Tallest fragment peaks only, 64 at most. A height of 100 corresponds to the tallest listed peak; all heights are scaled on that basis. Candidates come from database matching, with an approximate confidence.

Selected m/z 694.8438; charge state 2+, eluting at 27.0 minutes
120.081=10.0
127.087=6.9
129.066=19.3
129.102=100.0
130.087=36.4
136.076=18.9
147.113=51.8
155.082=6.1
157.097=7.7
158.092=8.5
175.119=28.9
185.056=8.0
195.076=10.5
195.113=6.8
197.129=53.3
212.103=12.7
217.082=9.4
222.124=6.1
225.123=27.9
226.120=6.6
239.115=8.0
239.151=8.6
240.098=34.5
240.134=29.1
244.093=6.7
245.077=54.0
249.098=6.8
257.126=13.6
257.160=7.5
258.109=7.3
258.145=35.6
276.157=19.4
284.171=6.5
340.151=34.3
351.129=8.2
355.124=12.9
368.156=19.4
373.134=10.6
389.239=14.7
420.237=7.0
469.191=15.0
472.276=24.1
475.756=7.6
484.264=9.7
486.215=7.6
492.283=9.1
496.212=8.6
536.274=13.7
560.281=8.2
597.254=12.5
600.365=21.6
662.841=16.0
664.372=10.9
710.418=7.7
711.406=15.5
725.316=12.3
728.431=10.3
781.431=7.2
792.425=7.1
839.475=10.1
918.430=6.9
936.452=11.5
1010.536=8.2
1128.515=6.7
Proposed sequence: [Gln->pyro-Glu]-QIDEQQKM[Oxidation]LEK (99%)
Mods: cyclisation to pyroglutamate on the N-terminus and oxidation on M8 | Molecular formula: C58H97N15O22S | Theoretical neutral mass: 1387.6653 Da | Mass error: +5.6 ppm | Matched intensity: 49% | Backbone bonds with an ion: 9 of 10 | Protein: Serine/threonine-protein kinase tousled-like 2 (TLK2, Q86UE8) | Location: 248-258 | Measured neutral mass: 1387.673 Da | Order taken from the database: Q1-I2
Fragment annotation: 129.102 -> y1-H2O, 130.087 -> y1-NH3, 147.113 -> y1, 197.129 -> a2, 225.123 -> b2, 258.145 -> y2-H2O, 276.157 -> y2, 340.151 -> b3, 355.124 -> internal DEQ-H2O, 373.134 -> internal DEQ, 389.239 -> y3, 469.191 -> b4, 472.276 -> y4-CH4SO, 536.274 -> y4, 597.254 -> b5, 662.841 -> prec-CH4SO++, 664.372 -> y5, 725.316 -> b6, 728.431 -> y6-CH4SO, 792.425 -> y6

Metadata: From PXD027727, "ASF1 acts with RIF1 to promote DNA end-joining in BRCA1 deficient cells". Organism: Homo sapiens. Sample conditions: strain: HEK293T; material: cells; genotype: overexpression of SFB-tagged ASF1A; treatment: bait: SFB-ASF1A; extract: tandem affinity purification. Digested with trypsin. Setup: Q Exactive HF, HCD.